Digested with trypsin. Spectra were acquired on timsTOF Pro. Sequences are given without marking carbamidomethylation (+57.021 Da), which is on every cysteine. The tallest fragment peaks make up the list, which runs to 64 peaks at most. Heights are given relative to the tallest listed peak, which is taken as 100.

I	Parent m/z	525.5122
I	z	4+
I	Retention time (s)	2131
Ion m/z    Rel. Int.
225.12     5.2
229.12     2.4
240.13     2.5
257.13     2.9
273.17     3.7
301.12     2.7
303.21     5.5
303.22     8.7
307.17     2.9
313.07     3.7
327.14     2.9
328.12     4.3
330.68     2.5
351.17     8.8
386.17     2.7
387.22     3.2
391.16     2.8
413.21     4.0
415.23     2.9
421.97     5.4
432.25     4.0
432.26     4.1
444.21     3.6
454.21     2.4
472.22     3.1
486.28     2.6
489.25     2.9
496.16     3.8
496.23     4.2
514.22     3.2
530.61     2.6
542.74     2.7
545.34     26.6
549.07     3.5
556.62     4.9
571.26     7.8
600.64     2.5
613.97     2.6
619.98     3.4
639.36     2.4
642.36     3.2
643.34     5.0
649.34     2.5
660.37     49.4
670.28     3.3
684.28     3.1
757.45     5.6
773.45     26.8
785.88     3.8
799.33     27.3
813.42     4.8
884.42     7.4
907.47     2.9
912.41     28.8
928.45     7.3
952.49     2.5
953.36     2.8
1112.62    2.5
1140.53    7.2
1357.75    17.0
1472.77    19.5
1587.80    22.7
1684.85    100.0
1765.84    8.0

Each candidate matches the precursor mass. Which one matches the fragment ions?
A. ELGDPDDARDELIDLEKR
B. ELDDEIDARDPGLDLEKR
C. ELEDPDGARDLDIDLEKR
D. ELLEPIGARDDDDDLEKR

A
Count the b and y ions that match: 13 for A, 7 for B, 7 for C and 6 for D.

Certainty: firm
Fragment matches:
  1684.85 y14
  660.37 y5
  773.45 y6
  545.34 y4
  1587.80 y13
  1472.77 y12
  1357.75 y11
  303.22 y2
  225.12 b2-18
  643.34 y5-17
  328.12 int(DPD)
  432.26 y3
  785.88 y13-17^2+
  273.17 y4^2+
  670.28 int(PDDARD)
  642.36 y5-18
  415.23 y3-17
  542.74 b10^2+
  600.64 y15^3+
  330.68 y5^2+
  229.12 int(ID)